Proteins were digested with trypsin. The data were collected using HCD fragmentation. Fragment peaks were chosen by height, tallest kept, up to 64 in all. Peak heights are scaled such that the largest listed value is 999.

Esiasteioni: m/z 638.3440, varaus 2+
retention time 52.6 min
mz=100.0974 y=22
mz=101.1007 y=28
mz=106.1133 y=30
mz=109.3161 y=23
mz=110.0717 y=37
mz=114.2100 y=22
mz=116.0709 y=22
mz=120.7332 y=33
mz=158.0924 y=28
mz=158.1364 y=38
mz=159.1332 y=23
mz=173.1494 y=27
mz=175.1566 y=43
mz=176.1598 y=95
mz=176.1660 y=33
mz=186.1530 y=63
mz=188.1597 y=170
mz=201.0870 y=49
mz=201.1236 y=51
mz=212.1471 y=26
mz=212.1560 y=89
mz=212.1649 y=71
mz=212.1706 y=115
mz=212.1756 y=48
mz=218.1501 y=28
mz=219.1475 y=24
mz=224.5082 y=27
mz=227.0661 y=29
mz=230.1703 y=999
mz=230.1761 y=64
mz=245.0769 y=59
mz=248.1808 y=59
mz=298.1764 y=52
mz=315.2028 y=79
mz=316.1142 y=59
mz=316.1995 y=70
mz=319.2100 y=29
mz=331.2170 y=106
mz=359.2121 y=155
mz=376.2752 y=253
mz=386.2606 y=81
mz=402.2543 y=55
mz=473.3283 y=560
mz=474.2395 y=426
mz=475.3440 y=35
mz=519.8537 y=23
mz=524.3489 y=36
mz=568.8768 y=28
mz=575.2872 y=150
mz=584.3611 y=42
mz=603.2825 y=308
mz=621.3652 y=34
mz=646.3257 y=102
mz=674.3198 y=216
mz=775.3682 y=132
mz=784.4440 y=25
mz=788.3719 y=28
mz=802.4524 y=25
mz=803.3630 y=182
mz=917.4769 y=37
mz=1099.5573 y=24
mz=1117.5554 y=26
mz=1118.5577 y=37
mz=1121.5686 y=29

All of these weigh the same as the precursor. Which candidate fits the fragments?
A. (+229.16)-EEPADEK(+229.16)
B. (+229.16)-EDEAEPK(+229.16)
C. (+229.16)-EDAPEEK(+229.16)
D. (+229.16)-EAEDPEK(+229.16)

Candidate B.

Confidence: near certain, 99%
Peak identities: 201.0870 -> internal EA | 227.0661 -> internal DE-H2O | 230.1703 -> tag ion | 245.0769 -> internal DE | 316.1142 -> internal DEA | 331.2170 -> a1+ | 359.2121 -> b1+ | 376.2752 -> y1+ | 473.3283 -> y2+ | 474.2395 -> b2+ | 575.2872 -> a3+ | 584.3611 -> y3-H2O+ | 603.2825 -> b3+ | 646.3257 -> a4+ | 674.3198 -> b4+ | 775.3682 -> a5+ | 784.4440 -> y5-H2O+ | 802.4524 -> y5+ | 803.3630 -> b5+ | 917.4769 -> y6+